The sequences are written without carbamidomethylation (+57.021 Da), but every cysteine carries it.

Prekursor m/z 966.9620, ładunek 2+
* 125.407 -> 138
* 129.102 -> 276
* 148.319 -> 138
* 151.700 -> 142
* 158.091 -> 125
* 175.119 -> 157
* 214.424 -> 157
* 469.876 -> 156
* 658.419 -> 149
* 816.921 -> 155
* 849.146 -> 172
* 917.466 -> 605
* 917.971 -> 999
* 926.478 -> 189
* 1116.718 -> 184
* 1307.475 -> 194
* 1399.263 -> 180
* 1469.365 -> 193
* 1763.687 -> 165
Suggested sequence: no reliable match
Precursor neutral mass: 1931.909 Da

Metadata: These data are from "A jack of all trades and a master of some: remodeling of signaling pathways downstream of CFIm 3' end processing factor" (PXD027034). Species of origin: Homo sapiens. Sample conditions: material: cultured cells (cell line). What were the spectra measured on? Q Exactive HF.